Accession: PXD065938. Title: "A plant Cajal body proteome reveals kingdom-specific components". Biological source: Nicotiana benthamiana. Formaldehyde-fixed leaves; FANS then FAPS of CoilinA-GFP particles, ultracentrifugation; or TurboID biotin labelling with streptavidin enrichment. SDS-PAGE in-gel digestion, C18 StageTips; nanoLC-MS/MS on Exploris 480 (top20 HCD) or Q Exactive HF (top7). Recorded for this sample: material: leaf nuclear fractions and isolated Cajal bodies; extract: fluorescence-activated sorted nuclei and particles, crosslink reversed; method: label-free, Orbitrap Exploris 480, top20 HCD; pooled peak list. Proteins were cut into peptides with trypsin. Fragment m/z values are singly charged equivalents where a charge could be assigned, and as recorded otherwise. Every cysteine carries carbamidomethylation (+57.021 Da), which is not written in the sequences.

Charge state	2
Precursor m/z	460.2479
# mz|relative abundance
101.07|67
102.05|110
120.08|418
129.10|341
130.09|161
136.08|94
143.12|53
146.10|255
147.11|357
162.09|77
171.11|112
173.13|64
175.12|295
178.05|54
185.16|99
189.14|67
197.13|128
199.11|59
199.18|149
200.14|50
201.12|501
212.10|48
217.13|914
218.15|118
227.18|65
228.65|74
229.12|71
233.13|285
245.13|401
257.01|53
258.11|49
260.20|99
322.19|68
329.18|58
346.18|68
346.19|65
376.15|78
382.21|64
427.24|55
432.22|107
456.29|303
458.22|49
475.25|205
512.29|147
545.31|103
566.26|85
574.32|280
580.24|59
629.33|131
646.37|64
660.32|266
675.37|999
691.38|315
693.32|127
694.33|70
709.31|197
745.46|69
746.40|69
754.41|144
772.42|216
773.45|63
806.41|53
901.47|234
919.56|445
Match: (+26.02)-FATVEQAK
Confidence: tentative
Neutral mass: 918.481 Da
Peaks accounted for: 147.11 [y1], 218.15 [y2], 475.25 [y4], 574.32 [y5], 675.37 [y6], 746.40 [y7], 245.13 [b2], 346.18 [b3], 129.10 [y1-H2O], 130.09 [y1-NH3], 200.14 [y2-H2O], 201.12 [y2-NH3], 329.18 [y3-NH3], 458.22 [y4-NH3], 427.24 [b4-H2O], 146.10 [a1], 217.13 [a2], 229.12 [internal VE], 258.11 [internal EQ], 101.07 [imm. Q], 102.05 [imm. E], 120.08 [imm. F]